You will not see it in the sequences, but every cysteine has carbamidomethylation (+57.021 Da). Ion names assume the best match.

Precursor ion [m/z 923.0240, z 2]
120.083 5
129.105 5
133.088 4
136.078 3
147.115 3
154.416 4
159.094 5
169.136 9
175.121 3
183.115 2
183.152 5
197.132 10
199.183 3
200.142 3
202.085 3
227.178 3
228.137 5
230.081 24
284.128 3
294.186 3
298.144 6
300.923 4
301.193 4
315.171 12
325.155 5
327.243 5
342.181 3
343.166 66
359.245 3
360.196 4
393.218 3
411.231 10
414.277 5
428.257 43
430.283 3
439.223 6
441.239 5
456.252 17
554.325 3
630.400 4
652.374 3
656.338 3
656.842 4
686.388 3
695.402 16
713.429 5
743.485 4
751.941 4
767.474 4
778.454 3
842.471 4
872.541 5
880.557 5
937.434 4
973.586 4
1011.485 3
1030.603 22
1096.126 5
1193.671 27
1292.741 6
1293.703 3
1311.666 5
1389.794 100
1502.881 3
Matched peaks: 136.078 (immonium Y) | 169.136 (PV-CO internal) | 175.121 (y1) | 197.132 (PV internal) | 200.142 (a2) | 202.085 (NN[Deamidated]-CO internal) | 228.137 (b2) | 230.081 (NN[Deamidated] internal) | 315.171 (a3) | 325.155 (b3-H2O) | 343.166 (b3) | 359.245 (y3) | 360.196 (PVY internal) | 428.257 (y8-NH3 2+) | 430.283 (y4) | 439.223 (b4-NH3) | 456.252 (b4) | 630.400 (y6) | 652.374 (b6) | 686.388 (y13-H2O 2+) | 695.402 (y13 2+) | 743.485 (y7) | 751.941 (y14 2+) | 872.541 (y8) | 973.586 (y9) | 1030.603 (y10) | 1193.671 (y11) | 1292.741 (y12) | 1389.794 (y13) | 1502.881 (y14)
Putative IDs:
  INN[Deamidated]IPVYGTELTVALAR	0.80
  IN[Deamidated]NIPVYGTELTVALAR	0.20
The fragments leave the site open.
Protein match: Ribonuclease J (rnjB, A0A1D2KR52) | Taxon: Brochothrix thermosphacta | Precursor neutral mass: 1844.033 Da

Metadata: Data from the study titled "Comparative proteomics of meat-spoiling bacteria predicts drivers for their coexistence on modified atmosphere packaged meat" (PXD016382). Recorded for this sample: material: bacterial cells; medium: meat simulation medium; time: exponential growth phase. Proteolytic enzyme: trypsin. The instrument in this experiment was Q Exactive HF-X; ions were fragmented by HCD.